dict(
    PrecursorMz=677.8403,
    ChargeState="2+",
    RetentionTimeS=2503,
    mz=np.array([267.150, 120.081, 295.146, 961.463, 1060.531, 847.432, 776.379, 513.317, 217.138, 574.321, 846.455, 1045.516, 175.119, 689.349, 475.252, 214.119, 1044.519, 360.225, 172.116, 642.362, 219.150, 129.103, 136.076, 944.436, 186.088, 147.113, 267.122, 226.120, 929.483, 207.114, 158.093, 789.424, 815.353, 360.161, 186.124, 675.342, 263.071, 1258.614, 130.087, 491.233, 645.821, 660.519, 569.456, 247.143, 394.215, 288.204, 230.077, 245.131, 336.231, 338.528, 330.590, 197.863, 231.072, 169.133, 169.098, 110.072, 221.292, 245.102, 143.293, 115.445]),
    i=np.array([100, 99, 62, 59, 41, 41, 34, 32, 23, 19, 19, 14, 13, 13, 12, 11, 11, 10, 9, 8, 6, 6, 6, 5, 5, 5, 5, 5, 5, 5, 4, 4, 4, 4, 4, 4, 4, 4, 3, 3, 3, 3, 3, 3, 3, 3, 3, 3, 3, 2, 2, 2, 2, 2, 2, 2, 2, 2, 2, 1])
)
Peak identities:
120.081 → F immonium
129.103 → y1-H2O
130.087 → y1-NH3
147.113 → y1
158.093 → NA-CO internal
186.088 → NA internal
186.124 → VN-CO internal
214.119 → VN internal
219.150 → FV-CO internal
230.077 → DN internal
247.143 → FV internal
267.150 → a2
295.146 → b2
360.225 → y3
394.215 → b3
475.252 → y4
491.233 → b4-NH3
574.321 → y5
689.349 → y6
776.379 → y7
944.436 → y9-NH3
961.463 → y9
1060.531 → y10
Candidate peptides:
1. FFVNASDVDNVK 0.99
Chemical formula: C61H91N15O20
Monoisotopic mass: 1353.6565 Da
Cleavages seen: 8 of 11
Protein: Carboxypeptidase B2 (CPB2, Q96IY4)
Location: 70-81
Neutral mass: 1353.666 Da
Stretches of unproven order: N4-A5, N10-V11

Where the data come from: The sample originates from Homo sapiens. Fragment ions were generated by HCD.